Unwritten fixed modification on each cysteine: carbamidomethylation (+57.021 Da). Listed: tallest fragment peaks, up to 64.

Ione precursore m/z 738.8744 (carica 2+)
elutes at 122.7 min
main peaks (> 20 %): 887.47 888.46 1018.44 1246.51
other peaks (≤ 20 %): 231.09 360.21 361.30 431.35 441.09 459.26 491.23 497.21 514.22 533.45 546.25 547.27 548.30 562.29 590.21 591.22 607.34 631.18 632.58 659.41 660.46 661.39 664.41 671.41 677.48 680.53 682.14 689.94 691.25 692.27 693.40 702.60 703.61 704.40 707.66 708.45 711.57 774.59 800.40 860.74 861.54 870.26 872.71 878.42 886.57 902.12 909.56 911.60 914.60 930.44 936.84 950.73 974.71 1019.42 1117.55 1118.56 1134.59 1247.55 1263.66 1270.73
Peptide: VMEVMPLMYDLK[Label:13C(6)15N(2)] 0.99
Modified residues: a heavy SILAC label on K12; Elemental formula: C60[13C]6H109N11[15N]2O18S3; Calculated monoisotopic mass: 1475.7318 Da; Share of listed intensity explained: 55%; Cleavages seen: 6 of 11; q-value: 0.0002
Ions assigned:
231.09 b_2
360.21 b_3
361.30 b_3 iso1
441.09 b_4-H2O
459.26 b_4
546.25 y_4
562.29 a_5
590.21 b_5
591.22 b_5 iso1
800.40 b_7
887.47 y_7
888.46 y_7 iso1
1018.44 y_8
1019.42 y_8 iso1
1117.55 y_9
1118.56 y_9 iso1
1246.51 y_10
1247.55 y_10 iso1

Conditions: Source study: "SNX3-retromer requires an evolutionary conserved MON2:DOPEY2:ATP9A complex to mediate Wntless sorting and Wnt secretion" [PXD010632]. Organism of origin: Homo sapiens. The digestion used trypsin. Instrument: LTQ Orbitrap Velos; fragmentation: CID. The fragment scans are low resolution (about ±0.5 m/z).